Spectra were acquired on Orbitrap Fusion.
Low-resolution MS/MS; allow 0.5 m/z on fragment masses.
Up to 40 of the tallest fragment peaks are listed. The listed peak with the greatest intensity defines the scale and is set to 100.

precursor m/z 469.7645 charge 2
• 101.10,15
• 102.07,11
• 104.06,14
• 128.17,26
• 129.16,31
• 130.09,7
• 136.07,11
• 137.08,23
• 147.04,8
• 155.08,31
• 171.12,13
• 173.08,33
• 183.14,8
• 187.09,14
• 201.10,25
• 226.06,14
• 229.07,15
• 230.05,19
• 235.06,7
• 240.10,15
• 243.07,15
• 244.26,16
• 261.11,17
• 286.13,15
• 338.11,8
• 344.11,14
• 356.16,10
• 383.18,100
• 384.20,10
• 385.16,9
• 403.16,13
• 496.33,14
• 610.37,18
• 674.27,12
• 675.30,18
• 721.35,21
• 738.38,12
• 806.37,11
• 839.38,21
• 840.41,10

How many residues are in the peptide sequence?
The peptide is 8 residues long.

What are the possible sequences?
VTQNLPMK(+8)
Estimated confidence: very strong, 99%

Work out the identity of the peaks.
ion	m/z
y1	155.08
y2	286.13
y3	383.18
y4	496.33
y5	610.37
y6	738.38
y7	839.38
b2	201.10
y1-H2O	137.08
y6-NH3	721.35
b2-H2O	183.14
a2	173.08
M immonium	104.06
y3 13C	384.20
y7 13C	840.41

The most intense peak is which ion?
m/z 383.18 is y3: the last 3 residues (PMK), charge 1+.

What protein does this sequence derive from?
Heterogeneous nuclear ribonucleoprotein U-like protein 2 (HNRNPUL2, Q1KMD3), residues 298 to 305.

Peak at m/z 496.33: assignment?
Ion: y4. m/z: 496.33. Corresponds to the last 4 residues (LPMK), charge 1+.